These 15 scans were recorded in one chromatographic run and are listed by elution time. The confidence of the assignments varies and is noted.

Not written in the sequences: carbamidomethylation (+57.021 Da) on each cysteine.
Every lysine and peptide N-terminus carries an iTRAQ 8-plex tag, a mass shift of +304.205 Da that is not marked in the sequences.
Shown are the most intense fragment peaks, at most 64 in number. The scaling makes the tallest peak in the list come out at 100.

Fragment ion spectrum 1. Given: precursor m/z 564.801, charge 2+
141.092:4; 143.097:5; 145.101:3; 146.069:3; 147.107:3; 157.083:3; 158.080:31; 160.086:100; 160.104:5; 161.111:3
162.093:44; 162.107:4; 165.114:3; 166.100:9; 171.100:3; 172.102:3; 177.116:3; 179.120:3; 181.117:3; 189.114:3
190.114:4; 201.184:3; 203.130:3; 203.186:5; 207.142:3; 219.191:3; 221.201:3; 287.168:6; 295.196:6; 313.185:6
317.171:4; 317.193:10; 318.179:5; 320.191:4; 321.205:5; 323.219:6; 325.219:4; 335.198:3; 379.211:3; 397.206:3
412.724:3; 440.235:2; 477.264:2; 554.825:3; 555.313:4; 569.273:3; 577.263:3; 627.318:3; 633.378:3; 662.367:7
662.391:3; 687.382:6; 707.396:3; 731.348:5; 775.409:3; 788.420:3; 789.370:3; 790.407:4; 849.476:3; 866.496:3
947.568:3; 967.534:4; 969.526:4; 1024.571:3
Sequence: unassigned

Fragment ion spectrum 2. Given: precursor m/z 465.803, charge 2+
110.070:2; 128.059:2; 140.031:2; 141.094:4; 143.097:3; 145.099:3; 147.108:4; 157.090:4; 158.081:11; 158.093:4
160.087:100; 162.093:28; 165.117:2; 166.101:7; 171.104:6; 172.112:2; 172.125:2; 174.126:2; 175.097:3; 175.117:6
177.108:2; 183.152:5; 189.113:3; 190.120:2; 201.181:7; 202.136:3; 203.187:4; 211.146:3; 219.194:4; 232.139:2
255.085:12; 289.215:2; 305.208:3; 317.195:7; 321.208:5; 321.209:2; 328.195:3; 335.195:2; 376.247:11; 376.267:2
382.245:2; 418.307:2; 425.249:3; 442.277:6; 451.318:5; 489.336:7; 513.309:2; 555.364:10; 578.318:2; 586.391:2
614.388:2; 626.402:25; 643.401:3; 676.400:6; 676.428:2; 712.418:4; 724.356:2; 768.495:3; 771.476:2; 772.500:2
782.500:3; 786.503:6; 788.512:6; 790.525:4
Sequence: none found

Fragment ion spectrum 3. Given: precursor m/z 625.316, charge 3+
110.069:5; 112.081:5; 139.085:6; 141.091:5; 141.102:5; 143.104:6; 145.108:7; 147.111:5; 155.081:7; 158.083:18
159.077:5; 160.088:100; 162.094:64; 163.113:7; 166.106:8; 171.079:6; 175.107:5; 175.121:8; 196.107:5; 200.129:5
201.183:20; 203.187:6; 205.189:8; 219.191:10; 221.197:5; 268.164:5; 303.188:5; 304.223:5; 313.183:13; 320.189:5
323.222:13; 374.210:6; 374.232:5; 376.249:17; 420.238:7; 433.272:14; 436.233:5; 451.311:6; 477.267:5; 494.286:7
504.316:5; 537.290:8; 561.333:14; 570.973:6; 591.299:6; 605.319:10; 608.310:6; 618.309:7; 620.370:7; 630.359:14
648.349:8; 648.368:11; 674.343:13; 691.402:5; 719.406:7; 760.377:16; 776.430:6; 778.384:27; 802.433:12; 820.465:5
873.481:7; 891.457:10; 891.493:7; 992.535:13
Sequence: no reliable match

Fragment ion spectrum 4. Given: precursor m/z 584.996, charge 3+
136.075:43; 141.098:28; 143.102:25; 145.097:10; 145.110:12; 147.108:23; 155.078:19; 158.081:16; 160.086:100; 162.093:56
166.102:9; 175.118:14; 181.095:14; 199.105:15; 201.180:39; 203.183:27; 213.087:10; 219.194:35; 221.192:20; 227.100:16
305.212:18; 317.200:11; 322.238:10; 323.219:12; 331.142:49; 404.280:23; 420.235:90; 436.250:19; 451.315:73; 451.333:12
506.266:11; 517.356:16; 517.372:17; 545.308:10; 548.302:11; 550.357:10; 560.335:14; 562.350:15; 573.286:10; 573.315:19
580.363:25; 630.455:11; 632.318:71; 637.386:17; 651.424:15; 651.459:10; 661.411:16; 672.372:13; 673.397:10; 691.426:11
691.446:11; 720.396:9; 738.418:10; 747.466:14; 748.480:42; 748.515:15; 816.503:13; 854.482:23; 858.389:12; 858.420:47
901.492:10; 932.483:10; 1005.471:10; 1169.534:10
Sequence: DPDPEFPTVK
Est. probability: 75%
Peak annotations:
| m/z | ion |
|---|---|
| 451.315 | y1 |
| 651.424 | y3 |
| 748.480 | y4 |
| 420.235 | b1 |
| 632.318 | b3 |
| 1005.471 | b6 |
| 305.212 | cleaved tag |

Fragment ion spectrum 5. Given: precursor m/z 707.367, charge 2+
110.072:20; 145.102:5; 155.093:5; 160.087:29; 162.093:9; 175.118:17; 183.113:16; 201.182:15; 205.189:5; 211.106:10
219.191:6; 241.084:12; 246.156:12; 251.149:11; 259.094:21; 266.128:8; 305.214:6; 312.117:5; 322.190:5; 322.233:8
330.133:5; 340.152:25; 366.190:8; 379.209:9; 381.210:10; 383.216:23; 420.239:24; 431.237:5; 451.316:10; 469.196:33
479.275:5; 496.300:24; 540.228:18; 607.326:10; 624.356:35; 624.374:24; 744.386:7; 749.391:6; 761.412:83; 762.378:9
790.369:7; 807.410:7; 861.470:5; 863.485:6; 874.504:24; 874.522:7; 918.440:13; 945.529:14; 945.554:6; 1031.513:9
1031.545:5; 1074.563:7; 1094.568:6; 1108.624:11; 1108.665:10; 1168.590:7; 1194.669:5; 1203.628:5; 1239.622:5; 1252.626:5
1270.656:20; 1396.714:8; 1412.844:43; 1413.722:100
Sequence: YEFSSHIAR
Est. probability: 35%
Peak annotations:
| m/z | ion |
|---|---|
| 175.118 | y1 |
| 246.156 | y2 |
| 496.300 | y4 |
| 744.386 | b3 |
| 918.440 | b5 |
| 1168.590 | b7 |
| 1239.622 | b8 |
| 479.275 | y4-NH3 |
| 110.072 | imm(H) |
| 305.214 | cleaved tag |

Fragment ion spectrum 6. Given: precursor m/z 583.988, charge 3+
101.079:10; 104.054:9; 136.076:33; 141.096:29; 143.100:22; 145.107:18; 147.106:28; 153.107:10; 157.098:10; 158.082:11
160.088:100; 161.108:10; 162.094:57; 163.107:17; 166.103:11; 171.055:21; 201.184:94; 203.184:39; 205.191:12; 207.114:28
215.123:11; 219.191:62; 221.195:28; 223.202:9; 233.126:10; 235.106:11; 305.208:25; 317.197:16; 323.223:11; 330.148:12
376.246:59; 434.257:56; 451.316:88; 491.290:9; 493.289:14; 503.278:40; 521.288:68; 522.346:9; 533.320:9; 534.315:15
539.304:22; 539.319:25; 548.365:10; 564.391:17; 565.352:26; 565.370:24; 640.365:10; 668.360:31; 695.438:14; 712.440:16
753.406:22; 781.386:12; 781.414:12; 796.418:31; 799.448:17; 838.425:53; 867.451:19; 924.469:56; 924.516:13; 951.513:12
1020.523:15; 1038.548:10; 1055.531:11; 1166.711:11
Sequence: none found
Some peaks fit a peptide that may have been co-isolated: AYEQAGMMLK (3+), giving y1 451.316, b3 668.360, y3 695.438, b4 796.418, b5 867.451, b6 924.469

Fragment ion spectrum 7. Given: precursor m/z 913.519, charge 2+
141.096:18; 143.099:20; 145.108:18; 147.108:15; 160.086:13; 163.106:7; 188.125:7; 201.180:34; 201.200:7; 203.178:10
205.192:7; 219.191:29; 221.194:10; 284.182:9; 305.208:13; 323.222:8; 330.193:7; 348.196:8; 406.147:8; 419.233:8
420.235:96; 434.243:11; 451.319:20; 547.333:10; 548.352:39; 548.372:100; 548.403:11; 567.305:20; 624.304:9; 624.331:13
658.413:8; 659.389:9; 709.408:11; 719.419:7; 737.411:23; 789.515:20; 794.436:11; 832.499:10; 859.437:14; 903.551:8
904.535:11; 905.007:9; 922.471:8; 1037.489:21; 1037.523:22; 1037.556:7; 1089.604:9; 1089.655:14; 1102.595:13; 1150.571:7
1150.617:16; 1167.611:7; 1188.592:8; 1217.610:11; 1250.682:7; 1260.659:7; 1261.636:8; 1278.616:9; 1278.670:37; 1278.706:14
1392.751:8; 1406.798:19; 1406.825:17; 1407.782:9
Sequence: unknown

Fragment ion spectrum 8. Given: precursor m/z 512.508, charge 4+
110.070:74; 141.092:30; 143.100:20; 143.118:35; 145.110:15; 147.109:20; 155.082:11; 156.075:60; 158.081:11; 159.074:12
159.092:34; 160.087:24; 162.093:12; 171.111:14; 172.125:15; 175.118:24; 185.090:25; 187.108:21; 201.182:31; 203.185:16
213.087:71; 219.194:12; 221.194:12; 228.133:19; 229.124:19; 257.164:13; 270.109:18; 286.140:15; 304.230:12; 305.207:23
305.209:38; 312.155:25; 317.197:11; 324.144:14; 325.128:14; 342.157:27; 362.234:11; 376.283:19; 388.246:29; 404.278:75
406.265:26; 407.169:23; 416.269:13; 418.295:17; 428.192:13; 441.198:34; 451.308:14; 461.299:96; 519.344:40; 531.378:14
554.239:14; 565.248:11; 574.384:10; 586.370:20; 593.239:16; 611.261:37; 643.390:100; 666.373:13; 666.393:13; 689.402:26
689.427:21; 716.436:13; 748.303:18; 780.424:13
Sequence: not identified

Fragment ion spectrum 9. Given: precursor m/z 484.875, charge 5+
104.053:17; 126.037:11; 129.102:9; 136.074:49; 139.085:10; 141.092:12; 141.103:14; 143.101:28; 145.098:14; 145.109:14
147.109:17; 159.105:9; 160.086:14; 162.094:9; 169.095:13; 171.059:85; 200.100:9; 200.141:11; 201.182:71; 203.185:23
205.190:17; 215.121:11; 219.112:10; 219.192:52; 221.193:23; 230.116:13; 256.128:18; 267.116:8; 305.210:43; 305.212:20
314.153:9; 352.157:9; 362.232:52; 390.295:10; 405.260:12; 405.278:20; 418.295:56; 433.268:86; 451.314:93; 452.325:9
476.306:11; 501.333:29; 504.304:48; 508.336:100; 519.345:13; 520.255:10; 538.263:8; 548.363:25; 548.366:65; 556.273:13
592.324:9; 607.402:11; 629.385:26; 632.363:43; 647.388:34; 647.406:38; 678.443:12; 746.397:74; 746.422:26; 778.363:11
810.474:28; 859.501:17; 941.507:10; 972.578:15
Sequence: none found

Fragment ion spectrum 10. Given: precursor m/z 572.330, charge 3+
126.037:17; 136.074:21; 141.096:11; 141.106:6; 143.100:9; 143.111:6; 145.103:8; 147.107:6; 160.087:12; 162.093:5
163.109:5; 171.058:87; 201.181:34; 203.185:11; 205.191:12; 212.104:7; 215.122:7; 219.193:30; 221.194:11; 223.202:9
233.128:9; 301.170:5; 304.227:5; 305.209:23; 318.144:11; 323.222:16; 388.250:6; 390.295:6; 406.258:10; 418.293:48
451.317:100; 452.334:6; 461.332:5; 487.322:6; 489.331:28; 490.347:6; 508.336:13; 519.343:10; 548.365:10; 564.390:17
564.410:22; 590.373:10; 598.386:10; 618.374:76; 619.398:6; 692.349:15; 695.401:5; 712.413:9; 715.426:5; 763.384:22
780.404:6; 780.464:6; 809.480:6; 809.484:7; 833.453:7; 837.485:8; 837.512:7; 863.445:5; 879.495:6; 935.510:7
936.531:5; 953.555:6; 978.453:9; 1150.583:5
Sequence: unknown

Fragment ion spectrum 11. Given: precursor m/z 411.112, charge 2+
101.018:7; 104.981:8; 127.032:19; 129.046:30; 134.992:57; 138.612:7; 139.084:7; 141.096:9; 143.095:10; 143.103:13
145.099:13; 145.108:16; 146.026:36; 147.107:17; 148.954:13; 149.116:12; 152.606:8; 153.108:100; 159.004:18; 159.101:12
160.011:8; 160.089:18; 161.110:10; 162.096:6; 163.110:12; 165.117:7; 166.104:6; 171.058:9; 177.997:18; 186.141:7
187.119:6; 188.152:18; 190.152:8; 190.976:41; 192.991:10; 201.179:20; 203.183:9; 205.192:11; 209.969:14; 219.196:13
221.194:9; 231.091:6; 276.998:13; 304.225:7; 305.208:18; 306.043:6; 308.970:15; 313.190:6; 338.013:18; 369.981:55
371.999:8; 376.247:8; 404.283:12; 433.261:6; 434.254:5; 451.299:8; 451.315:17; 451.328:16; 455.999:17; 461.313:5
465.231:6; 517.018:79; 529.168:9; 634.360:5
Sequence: none found

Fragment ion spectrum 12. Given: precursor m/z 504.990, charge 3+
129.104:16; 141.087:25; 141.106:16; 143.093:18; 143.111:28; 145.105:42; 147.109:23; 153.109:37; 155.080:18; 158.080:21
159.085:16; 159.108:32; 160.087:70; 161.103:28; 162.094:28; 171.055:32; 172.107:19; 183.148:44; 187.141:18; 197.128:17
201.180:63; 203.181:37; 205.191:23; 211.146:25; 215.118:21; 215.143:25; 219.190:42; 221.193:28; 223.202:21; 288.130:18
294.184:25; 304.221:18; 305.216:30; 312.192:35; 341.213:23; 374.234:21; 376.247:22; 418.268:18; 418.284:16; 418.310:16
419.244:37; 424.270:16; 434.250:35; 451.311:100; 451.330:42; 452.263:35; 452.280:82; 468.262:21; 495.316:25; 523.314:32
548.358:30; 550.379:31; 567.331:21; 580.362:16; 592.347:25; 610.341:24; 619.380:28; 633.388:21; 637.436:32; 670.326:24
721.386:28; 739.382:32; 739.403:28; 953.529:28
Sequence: FLIDIGVK
Est. probability: 35%
Peak annotations:
| m/z | ion |
|---|---|
| 451.311 | y1 |
| 550.379 | y2 |
| 418.268 | y5^2 |
| 452.280 | b1 |

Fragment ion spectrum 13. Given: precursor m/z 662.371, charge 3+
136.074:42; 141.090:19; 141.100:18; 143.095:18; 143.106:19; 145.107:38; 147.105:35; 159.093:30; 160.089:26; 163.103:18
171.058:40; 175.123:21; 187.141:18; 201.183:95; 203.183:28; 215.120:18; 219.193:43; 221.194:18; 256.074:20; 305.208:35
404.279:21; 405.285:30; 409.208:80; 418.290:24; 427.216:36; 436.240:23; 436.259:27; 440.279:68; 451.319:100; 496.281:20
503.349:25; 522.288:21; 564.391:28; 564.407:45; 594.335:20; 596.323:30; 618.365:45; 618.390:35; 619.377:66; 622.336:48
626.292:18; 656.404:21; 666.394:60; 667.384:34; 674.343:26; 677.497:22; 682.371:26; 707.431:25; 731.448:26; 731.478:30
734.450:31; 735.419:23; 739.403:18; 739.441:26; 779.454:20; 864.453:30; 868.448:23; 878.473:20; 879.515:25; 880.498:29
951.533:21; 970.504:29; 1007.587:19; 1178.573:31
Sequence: no peptide assigned

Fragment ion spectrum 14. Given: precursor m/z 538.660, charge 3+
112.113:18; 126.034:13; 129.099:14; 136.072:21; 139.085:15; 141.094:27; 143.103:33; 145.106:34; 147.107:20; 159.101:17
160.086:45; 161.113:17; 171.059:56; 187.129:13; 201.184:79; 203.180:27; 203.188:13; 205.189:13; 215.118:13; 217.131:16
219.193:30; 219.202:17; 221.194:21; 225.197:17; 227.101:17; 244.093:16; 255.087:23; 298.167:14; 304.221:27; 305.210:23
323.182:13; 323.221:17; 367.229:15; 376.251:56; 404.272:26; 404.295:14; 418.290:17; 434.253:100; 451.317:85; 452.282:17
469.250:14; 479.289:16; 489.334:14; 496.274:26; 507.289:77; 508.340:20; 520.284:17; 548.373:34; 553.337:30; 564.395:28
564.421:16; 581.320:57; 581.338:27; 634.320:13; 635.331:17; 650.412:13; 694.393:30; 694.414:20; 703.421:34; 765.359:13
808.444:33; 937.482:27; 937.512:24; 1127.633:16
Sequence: EFLNELLK
Est. probability: 95%
Intensity explained: 25%; Bond coverage: 7 of 7; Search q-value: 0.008; Protein: Ubiquitin-protein ligase E3C (Ube3c, Q80U95)
Peak annotations:
| m/z | ion |
|---|---|
| 451.317 | y1 |
| 564.395 | y2 |
| 434.253 | b1 |
| 581.320 | b2 |
| 694.414 | b3 |
| 808.444 | b4 |
| 937.482 | b5 |
| 452.282 | y5-NH3^2 |
| 553.337 | a2 |
| 305.210 | cleaved tag |

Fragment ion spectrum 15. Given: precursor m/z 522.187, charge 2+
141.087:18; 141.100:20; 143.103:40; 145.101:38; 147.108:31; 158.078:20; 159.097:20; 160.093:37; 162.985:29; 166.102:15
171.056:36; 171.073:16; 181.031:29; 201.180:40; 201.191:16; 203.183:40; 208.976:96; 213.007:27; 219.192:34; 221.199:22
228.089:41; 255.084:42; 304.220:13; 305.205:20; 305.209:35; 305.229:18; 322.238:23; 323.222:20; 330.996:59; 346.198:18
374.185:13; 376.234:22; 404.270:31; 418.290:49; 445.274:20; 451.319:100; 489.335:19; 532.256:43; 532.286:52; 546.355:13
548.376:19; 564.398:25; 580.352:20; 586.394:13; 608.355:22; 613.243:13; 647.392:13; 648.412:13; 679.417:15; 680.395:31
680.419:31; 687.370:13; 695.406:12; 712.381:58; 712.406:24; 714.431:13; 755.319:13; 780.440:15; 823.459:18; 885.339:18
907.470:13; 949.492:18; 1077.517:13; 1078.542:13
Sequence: no peptide assigned

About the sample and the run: Source organism: Mus musculus. The sample: material: cultured fibroblast cells; time: 24 h treatment; medium: DMEM with 10% fetal bovine serum; mixed in run: normal NIH-3T3 and Ras-transformed NIH-3T3 cells treated with vehicle (DMSO), geldanamycin, PU-H71 or pochoxime A. The digesting enzyme was trypsin. Instrument for these spectra: TripleTOF 5600.